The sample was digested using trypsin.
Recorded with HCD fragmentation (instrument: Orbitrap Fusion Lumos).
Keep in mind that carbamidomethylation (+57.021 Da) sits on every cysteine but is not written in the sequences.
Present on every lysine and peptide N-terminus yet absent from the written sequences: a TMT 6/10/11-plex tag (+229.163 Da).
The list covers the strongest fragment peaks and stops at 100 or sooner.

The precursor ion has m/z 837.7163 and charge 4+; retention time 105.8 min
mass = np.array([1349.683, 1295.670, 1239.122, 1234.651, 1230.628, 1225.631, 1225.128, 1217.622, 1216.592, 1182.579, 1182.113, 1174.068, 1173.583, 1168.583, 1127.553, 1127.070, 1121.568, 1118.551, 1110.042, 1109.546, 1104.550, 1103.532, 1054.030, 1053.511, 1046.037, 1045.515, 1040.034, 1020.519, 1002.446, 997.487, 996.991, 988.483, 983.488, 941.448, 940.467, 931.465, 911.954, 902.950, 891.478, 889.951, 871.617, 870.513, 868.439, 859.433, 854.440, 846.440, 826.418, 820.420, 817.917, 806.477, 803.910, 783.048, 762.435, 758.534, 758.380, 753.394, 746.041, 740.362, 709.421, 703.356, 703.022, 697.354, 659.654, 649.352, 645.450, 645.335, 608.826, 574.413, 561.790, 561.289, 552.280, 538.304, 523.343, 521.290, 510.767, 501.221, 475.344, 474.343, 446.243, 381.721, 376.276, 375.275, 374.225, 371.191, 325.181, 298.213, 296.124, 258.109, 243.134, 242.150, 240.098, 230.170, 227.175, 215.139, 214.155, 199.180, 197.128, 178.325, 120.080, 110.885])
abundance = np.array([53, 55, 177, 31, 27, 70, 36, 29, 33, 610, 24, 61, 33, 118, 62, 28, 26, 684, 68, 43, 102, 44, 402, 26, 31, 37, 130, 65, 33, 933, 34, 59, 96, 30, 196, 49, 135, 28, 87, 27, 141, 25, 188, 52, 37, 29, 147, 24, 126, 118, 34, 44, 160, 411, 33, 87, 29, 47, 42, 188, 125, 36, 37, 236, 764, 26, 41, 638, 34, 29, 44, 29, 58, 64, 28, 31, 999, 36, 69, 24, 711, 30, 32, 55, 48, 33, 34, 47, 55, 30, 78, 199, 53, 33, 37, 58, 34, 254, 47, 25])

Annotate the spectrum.
y1 (376.276), y2 (475.344), y3 (574.413), y4 (645.450), y5 (758.534), y6 (871.617), b2 (374.225), b3 (521.290), b4 (649.352), b5 (762.435), b6 (891.478), b7 (1020.519), b8 (1121.568), b9 (1234.651), b10 (1349.683), b11 2+ (753.394), b12 2+ (817.917), b13 2+ (868.439), b14 2+ (911.954), b15 2+ (940.467), b16 2+ (997.487), b17 2+ (1054.030), b18 2+ (1118.551), b19 2+ (1182.579), b20 2+ (1239.122), b21 2+ (1295.670), b8-NH3 (1104.550), b9-NH3 (1217.622), b13-H2O 2+ (859.433), b14-H2O 2+ (902.950), b15-H2O 2+ (931.465), b16-H2O 2+ (988.483), b17-NH3 2+ (1045.515), b18-H2O 2+ (1109.546), b18-NH3 2+ (1110.042), b19-H2O 2+ (1173.583), b19-NH3 2+ (1174.068), int(TI-H2O) (197.128), int(LL-CO) (199.180), int(QI-CO) (214.155), int(TI) (215.139), int(LL) (227.175), int(EQ-H2O) (240.098), int(QI) (242.150), int(IE) (243.134), int(EQ) (258.109), int(LLA) (298.213), int(QIE) (371.191), int(GFQI) (446.243), imm F (120.080), tag ion (230.170)

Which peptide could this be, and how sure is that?
SGFQIEETIDRETSGNLEQLLLAVVK
How sure: near certain, 99%
Could also be: none